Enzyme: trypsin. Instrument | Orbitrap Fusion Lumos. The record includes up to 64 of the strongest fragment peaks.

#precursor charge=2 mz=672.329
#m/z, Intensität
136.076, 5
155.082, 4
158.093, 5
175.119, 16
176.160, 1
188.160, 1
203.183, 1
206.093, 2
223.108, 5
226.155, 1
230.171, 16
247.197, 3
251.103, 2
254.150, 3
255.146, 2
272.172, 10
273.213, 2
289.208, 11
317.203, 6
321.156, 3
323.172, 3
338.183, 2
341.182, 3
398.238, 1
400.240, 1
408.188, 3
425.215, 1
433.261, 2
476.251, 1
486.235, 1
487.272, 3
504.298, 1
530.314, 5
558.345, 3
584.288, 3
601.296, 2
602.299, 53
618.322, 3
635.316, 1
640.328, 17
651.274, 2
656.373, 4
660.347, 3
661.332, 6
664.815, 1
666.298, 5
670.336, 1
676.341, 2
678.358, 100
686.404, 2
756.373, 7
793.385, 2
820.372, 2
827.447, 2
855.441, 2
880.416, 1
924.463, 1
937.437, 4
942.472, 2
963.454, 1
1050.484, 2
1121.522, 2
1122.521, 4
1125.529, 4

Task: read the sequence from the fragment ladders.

Neutral precursor mass: 1342.643 Da, from m/z 672.329 at charge 2+.

Reading the y ions from the C-terminus, with water plus a proton (19.018) as the start:
y1 175.119: +156.101 = R
y2 338.183: +163.064 = Y
y3 425.215: +87.032 = S
y? 678.358: +253.143 = tentatively P + R, order unknown
y? 793.385: +115.027 = D
y? 880.416: +87.031 = S
Taking the last y ion from MH+ leaves 463.23 = tentatively M(+15.99) + S, after taking off the terminal +229.16, order unknown

In the b series, reading runs from the N-terminus and begins at a proton (1.007):
b1 317.203: +316.196 = S with the terminal +229.16
b? 666.298: +349.095 = a gap, left open
b? 820.372: +154.074 = tentatively G + P, order unknown

The complement of y 880.416 lies 147.04 from b 317.203: M(+15.99)
The complement of y 425.215 lies 99.07 from b 820.372: V

These steps get as far as [+229.1629]-SM[+15.9949]SD[gap 154.074]VSYR, leaving the gaps open.

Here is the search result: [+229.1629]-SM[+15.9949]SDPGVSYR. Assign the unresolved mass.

154.074 Da is PG, whose residues add up to 154.074.
The whole peptide comes to 1342.639 Da, against 1342.643 measured.

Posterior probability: 0.99
Peak assignments: y1 = 175.12 | y2 = 338.18 | y3 = 425.22 | y6 = 678.36 | y7 = 793.39 | y8 = 880.42 | b1 = 317.20 | b4 = 666.30 | b6 = 820.37 | y1-NH3 = 158.09 | y2-NH3 = 321.16 | y3-NH3 = 408.19 | y6-H2O = 660.35 | y6-NH3 = 661.33 | y9-CH4SO = 963.45 | b2-CH4SO = 400.24 | b3-CH4SO = 487.27 | b4-CH4SO = 602.30 | b6-CH4SO = 756.37 | b7-CH4SO = 855.44 | b8-CH4SO = 942.47 | a1 = 289.21 | parent-CH4SO 2+ = 640.33 | int PG = 155.08 | int SY-CO = 223.11 | int SY = 251.10 | int PGV = 254.15 | int PGVS = 341.18 | imm Y = 136.08 | tag ion = 230.17